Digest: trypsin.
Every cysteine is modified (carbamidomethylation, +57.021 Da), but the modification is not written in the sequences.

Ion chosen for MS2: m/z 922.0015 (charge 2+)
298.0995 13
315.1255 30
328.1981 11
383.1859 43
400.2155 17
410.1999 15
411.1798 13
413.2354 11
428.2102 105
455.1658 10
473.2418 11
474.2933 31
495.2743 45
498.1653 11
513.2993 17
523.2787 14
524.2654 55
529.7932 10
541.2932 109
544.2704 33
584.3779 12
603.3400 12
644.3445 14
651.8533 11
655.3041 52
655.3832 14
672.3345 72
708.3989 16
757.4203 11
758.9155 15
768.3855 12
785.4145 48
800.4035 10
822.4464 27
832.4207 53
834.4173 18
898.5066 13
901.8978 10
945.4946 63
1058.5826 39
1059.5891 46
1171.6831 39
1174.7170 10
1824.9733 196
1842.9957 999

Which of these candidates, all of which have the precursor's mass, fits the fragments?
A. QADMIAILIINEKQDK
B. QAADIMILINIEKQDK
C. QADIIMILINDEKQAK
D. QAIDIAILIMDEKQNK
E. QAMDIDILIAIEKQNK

C

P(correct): 0.99
Ion assignments: 1842.9957: precursor | 541.2932: b5 | 428.2102: b4 | 672.3345: b6 | 945.4946: y8 | 524.2654: b5-NH3 | 832.4207: y7 | 655.3041: b6-NH3 | 785.4145: b7 | 1059.5891: y9 iso1 | 1171.6831: y10 | 1058.5826: y9 | 474.2933: y4 | 315.1255: b3 | 822.4464: y14^2+ | 400.2155: a4 | 513.2993: a5 | 708.3989: y12^2+ | 410.1999: b4-H2O | 644.3445: a6 | 523.2787: b5-H2O | 898.5066: b8 | 298.0995: b3-NH3 | 411.1798: b4-NH3 | 768.3855: b7-NH3 | 603.3400: y5 | 757.4203: a7 | 413.2354: ADII internal | 473.2418: y8^2+ | 328.1981: y3-H2O | 651.8533: y11^2+ | 529.7932: y9^2+